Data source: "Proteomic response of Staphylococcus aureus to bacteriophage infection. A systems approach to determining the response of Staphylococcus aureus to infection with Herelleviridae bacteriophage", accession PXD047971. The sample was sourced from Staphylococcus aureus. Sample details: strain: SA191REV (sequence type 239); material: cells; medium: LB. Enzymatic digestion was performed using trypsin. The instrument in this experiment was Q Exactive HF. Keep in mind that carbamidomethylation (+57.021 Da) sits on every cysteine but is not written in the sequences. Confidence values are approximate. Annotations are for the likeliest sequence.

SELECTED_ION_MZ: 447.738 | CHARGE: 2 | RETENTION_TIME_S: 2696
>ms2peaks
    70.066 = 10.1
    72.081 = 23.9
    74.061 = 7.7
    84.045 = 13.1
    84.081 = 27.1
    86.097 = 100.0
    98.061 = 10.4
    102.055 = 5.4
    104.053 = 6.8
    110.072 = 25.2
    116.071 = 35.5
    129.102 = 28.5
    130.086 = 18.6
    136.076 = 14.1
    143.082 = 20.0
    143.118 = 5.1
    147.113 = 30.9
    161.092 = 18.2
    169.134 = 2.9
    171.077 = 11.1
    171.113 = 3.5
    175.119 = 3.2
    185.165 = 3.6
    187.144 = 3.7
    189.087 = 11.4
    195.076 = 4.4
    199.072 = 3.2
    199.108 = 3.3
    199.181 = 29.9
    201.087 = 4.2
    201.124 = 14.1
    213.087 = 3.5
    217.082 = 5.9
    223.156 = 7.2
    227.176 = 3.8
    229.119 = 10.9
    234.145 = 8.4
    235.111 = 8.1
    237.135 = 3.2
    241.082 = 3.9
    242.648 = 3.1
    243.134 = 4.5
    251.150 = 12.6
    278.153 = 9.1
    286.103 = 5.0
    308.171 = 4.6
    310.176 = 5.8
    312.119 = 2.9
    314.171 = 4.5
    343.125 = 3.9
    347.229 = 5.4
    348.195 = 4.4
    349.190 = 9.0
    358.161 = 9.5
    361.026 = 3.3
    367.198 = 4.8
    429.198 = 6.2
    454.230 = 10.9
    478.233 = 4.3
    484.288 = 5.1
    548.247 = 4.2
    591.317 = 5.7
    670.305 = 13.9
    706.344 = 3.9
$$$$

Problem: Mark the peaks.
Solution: 147.113 y1 +K; 234.145 y2 +S; 347.229 y3 +L; 484.288 y4 +H; 242.648 y4^2; 241.082 b2 +[Gln->pyro-Glu]-QE; 312.119 b3 +A; 548.247 b5 +VH; 129.102 y1-18; 130.086 y1-17; 84.045 a1; 213.087 a2; 308.171 int. AVH; 72.081 immonium V; 84.081 immonium K-17; 86.097 immonium L/I; 102.055 immonium E; 110.072 immonium H

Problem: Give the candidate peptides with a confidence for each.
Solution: [Gln->pyro-Glu]-QEAVHLSK
Assignment confidence: 0.99